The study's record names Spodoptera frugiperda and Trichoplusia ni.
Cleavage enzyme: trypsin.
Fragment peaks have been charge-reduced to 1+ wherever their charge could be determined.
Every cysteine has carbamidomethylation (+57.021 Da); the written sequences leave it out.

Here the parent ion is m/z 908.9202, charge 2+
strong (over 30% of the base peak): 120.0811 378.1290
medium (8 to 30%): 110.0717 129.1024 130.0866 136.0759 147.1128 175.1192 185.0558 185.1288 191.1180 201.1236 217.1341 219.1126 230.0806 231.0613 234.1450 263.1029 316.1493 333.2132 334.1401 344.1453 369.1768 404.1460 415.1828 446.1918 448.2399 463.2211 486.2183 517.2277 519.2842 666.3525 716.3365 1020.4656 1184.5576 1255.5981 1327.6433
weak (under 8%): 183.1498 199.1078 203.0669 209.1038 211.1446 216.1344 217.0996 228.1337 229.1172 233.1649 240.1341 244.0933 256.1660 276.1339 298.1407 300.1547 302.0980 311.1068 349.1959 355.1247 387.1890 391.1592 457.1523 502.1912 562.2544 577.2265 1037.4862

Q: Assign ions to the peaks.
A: imm(F) (120.0811), b3 (378.1290), y2 (234.1450), int(N(+0.98)DL) (344.1453), y1 (147.1128), y1-H2O (129.1024), y11 (1255.5981), y10 (1184.5576), int(N(+0.98)DLA) (415.1828), y4 (448.2399), y6 (666.3525), y9-NH3 (1020.4656), int(AF) (219.1126), y3 (333.2132), int(N(+0.98)D) (231.0613), y1-NH3 (130.0866), int(AF-CO) (191.1180), int(LA) (185.1288), int(DL-CO) (201.1236), b2 (263.1029), int(FAD) (334.1401), int(NE) (244.0933), int(DL) (229.1172), y9 (1037.4862), int(FQ) (276.1339), int(LAA) (256.1660), int(NEF) (391.1592), int(DLA) (300.1547), y2-H2O (216.1344), b5 (562.2544), int(N(+0.98)D-CO) (203.0669)

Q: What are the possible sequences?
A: {"FN(+0.98)DLAAFQNEFADVSK": 0.98}

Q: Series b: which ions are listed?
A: b2, b3 and b5.